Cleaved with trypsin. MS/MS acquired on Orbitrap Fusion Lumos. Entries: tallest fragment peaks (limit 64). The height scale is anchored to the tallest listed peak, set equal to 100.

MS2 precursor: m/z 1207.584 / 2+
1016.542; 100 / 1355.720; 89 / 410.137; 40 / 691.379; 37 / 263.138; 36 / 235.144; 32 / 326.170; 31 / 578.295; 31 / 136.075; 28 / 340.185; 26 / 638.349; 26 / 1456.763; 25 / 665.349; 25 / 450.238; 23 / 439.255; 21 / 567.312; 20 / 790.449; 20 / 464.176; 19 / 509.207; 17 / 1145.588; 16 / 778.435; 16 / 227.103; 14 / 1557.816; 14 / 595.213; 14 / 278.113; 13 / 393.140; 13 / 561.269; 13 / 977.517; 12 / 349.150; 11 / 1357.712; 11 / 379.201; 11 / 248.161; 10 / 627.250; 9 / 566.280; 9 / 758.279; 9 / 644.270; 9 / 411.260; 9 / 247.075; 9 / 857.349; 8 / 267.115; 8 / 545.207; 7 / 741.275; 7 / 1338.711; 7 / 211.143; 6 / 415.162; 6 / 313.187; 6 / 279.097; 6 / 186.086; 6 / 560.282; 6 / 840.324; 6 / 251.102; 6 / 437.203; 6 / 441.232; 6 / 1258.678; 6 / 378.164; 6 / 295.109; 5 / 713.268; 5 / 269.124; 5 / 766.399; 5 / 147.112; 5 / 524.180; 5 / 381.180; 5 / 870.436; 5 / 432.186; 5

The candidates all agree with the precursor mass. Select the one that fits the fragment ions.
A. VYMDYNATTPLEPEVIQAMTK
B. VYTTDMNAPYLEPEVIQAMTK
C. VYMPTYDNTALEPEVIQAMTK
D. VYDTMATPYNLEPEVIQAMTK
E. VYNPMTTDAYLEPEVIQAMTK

Option A: VYMDYNATTPLEPEVIQAMTK.

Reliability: 0.99
Assignments:
147.11: y1 +K
248.16: y2 +T
379.20: y3 +M
450.24: y4 +A
578.30: y5 +Q
691.38: y6 +I
790.45: y7 +V
1016.54: y9 +PE
1145.59: y10 +E
1258.68: y11 +L
1355.72: y12 +P
1456.76: y13 +T
1557.82: y14 +T
263.14: b2 +VY
509.21: b4 +MD
857.35: b7 +YNA
560.28: y5-18
561.27: y5-17
840.32: b7-17
235.14: a2
186.09: int(NA)
211.14: int(PL)
227.10: int(EP)
247.08: int(MD)
251.10: int(DY-28)
267.12: int(YM-28)
278.11: int(YN)
279.10: int(DY)
295.11: int(YM)
313.19: int(IQA)
326.17: int(PEV)
340.19: int(PLE)
349.15: int(YNA)
393.14: int(DYN)
410.14: int(YMD)
439.26: int(PEVI)
441.23: int(TPLE)
464.18: int(DYNA)
524.18: int(MDYN)
566.28: int(PLEPE)
567.31: int(PEVIQ)
638.35: int(PEVIQA)
665.35: int(PLEPEV)
136.08: imm. Y